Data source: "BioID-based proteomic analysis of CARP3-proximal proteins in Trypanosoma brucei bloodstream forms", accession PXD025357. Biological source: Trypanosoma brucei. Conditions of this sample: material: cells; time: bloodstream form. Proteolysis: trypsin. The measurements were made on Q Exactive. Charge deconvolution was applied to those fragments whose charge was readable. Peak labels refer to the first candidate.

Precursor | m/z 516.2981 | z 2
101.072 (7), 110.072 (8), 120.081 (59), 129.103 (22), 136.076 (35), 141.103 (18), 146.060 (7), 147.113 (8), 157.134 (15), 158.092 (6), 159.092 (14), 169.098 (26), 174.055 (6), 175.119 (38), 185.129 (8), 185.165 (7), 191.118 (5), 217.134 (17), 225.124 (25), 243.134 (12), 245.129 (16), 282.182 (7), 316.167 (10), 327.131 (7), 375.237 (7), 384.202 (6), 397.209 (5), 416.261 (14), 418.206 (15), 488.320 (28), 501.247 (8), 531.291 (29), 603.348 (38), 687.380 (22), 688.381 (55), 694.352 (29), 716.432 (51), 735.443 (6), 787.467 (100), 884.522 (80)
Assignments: 175.119 y1 +R, 375.237 y3 +LS, 488.320 y4 +L, 603.348 y5 +D, 716.432 y6 +L, 787.467 y7 +A, 884.522 y8 +P, 245.129 b2 +FP, 316.167 b3 +A, 158.092 y1-NH3, 217.134 a2, 141.103 int(PA-CO), 157.134 int(AL-CO), 169.098 int(PA), 185.129 int(AL), 282.182 int(PAL), 397.209 int(PALD), 120.081 imm. F
Candidate sequences:
1. FPALDLLSR | 99%
Mods: none
Formula: C48H78N12O13
Theoretical neutral mass: 1030.5811 Da
Matched intensity: 60%
Bonds covered: 7 of 8
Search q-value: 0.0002
Species: Trypanosoma brucei